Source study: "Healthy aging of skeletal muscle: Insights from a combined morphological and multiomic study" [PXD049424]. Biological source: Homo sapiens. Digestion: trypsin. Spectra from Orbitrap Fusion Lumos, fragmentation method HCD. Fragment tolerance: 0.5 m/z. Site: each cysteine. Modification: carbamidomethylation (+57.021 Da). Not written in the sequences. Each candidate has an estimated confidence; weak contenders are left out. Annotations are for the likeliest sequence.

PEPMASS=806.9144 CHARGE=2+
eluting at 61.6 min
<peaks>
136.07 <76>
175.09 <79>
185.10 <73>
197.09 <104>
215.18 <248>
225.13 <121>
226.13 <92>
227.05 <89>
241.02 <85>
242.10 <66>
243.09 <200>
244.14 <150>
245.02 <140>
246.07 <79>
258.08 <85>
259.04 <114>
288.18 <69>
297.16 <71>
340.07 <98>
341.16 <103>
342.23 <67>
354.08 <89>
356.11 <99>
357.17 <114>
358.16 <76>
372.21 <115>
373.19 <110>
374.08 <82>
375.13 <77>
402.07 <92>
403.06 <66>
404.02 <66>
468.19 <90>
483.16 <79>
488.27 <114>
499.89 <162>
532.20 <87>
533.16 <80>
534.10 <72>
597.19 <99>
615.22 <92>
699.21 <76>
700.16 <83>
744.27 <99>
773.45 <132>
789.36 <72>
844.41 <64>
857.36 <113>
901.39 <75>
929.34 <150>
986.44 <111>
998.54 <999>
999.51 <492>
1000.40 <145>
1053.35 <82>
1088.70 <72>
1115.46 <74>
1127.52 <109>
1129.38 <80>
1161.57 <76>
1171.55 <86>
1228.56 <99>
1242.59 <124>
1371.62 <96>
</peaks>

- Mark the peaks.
  y1+ (175.09), y2+ (288.18), y4+ (488.27), y7+ (773.45), y8+ (844.41), y9+ (901.39), y10+ (998.54), y10++ (499.89), y11+ (1127.52), b2+ (243.09), b3+ (358.16), b5+ (615.22), b2-H2O+ (225.13), b3-H2O+ (340.07), b4-H2O+ (468.19), b5-H2O+ (597.19), a2+ (215.18), y10+ iso1 (999.51)

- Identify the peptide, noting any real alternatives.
  ELDQEPGAGLDSLIR (almost certain, 99%)

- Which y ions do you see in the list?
  y1, y2, y4, y7, y8, y9, y10 and y11.

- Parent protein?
  Integrin beta-1-binding protein 2 (ITGB1BP2, Q9UKP3), residues 130 to 144.